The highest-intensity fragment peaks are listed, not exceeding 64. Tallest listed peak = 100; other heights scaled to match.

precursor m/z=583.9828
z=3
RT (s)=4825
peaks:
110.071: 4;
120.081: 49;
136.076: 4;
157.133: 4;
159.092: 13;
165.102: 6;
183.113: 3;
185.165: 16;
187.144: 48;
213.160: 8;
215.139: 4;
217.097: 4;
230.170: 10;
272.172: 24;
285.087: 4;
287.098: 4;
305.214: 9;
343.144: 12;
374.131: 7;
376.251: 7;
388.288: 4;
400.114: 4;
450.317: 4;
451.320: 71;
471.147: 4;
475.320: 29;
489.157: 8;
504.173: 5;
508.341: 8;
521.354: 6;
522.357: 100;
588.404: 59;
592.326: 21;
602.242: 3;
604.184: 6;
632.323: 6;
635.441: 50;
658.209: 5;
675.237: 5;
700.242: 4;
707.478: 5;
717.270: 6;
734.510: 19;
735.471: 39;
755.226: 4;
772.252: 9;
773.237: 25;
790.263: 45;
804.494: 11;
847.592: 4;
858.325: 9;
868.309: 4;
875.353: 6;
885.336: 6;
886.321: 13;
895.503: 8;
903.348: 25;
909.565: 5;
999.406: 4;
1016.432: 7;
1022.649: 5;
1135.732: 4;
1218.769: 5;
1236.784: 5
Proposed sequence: WDDSGNDIIVLAK[+304.2071]
Est. probability: 0.99
Monoisotopic mass: 1748.9270 Da
Precursor error: -0.2 ppm
Matched intensity: 50%
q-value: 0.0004
Precursor neutral mass: 1748.927 Da
Order not fixed by the main ion series: W1-S4, G5-N6
Peaks accounted for: 159.09: W immonium, 185.17: int(IV-CO), 213.16: int(IV), 287.10: int(GND), 305.21: intact tag, 374.13: int(DSGN), 451.32: y1, 504.17: b4, 522.36: y2, 635.44: y3, 658.21: b6-NH3, 675.24: b6, 734.51: y4, 772.25: b7-H2O, 773.24: b7-NH3, 790.26: b7, 847.59: y5, 875.35: a8, 885.34: b8-H2O, 886.32: b8-NH3, 903.35: b8, 999.41: b9-NH3, 1016.43: b9

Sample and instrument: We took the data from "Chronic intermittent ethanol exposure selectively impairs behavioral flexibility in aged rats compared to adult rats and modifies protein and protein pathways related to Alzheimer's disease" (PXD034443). The sample was taken from Rattus norvegicus. Recorded for this sample: material: hippocampus; time: young adult (8 weeks old at start); tmt mix: ethanol gavage and water gavage rats; fraction: 17. Digestion of the proteins employed trypsin. Which instrument? Q Exactive HF.